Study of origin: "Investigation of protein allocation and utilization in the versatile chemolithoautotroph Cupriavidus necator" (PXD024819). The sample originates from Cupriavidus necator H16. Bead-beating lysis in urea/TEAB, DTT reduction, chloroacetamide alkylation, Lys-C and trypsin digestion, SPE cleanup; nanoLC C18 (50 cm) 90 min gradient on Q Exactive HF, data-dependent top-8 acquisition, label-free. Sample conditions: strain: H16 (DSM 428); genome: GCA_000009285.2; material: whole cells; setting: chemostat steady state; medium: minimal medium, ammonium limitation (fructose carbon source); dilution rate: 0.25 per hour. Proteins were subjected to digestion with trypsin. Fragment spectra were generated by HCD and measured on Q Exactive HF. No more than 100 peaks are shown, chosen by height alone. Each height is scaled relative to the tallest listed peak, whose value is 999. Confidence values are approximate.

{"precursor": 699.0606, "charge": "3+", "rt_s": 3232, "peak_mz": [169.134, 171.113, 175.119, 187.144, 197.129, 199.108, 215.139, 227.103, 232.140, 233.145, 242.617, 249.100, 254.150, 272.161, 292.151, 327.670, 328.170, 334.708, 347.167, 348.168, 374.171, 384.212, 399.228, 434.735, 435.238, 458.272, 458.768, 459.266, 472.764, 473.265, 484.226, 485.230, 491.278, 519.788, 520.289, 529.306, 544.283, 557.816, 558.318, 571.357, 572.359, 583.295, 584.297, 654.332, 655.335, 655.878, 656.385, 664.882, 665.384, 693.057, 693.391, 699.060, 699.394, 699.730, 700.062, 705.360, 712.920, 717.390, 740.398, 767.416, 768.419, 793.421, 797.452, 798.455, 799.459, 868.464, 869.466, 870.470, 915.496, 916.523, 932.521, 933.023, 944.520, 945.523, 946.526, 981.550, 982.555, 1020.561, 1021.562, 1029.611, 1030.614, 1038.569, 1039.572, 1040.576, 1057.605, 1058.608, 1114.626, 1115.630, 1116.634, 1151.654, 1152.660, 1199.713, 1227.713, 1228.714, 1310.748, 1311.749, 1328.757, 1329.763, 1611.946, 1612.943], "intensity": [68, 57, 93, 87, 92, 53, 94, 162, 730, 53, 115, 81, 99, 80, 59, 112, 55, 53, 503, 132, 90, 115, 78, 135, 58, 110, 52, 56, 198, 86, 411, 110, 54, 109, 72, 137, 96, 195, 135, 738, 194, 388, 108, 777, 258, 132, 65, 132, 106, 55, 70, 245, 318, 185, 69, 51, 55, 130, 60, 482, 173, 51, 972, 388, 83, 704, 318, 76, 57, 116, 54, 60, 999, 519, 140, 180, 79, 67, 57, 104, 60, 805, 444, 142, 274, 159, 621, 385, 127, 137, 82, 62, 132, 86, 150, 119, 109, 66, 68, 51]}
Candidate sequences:
1) RSTILPEFIGLTIAVHN[Deamidated]GR, 99%
Calculated monoisotopic mass: 2094.1586 Da
Bonds covered: 15 of 18
Protein: Small ribosomal subunit protein uS19 (rpsS, Q0K623)
Residues: 37-55
Protein's organism: Cupriavidus necator
Residues the ladder does not order: R1-I4
Marked peaks:
- int(IG), 171.11
- y1, 175.12
- int(TI-CO), 187.14
- int(TI-H2O), 197.13
- int(PE-CO), 199.11
- int(TI), 215.14
- int(PE), 227.10
- y2, 232.14
- y2 isotope, 233.15
- y4²⁺, 242.62
- int(GLT-H2O), 254.15
- int(GLT), 272.16
- y5²⁺, 292.15
- y6²⁺, 327.67
- y6²⁺ isotope, 328.17
- b6²⁺, 334.71
- y3, 347.17
- y3 isotope, 348.17
- int(PEF), 374.17
- y7²⁺, 384.21
- b7²⁺, 399.23
- y8²⁺, 434.74
- y8²⁺ isotope, 435.24
- b4, 458.27
- b8²⁺, 472.76
- b8²⁺ isotope, 473.27
- y4, 484.23
- y4 isotope, 485.23
- y9²⁺, 491.28
- y10²⁺, 519.79
- y10²⁺ isotope, 520.29
- b9²⁺, 529.31
- b10²⁺, 557.82
- b10²⁺ isotope, 558.32
- b5, 571.36
- b5 isotope, 572.36
- y5, 583.30
- y5 isotope, 584.30
- y6, 654.33
- y6 isotope, 655.34
- b12-H2O²⁺, 655.88
- b12-H2O²⁺ isotope, 656.39
- b12²⁺, 664.88
- b12²⁺ isotope, 665.38
- parent-H2O³⁺, 693.06
- parent-H2O³⁺ isotope, 693.39
- parent³⁺, 699.06
- parent³⁺ isotope, 699.39
- parent³⁺ 2nd isotope, 699.73
- parent³⁺ 3rd isotope, 700.06
- y7, 767.42
- y7 isotope, 768.42
- b7, 797.45
- b7 isotope, 798.46
- b7 2nd isotope, 799.46
- y8, 868.46
- y8 isotope, 869.47
- y8 2nd isotope, 870.47
- a8, 916.52
- b17²⁺, 932.52
- b17²⁺ isotope, 933.02
- b8, 944.52
- b8 isotope, 945.52
- b8 2nd isotope, 946.53
- y9, 981.55
- y9 isotope, 982.56
- y10-H2O, 1020.56
- y10-H2O isotope, 1021.56
- a9, 1029.61
- a9 isotope, 1030.61
- y10, 1038.57
- y10 isotope, 1039.57
- y10 2nd isotope, 1040.58
- b9, 1057.61
- b9 isotope, 1058.61
- b10, 1114.63
- b10 isotope, 1115.63
- b10 2nd isotope, 1116.63
- y11, 1151.65
- y11 isotope, 1152.66
- a11, 1199.71
- b11, 1227.71
- b11 isotope, 1228.71
- b12-H2O, 1310.75
- b12-H2O isotope, 1311.75
- b12, 1328.76
- b12 isotope, 1329.76
- b15, 1611.95
- b15 isotope, 1612.94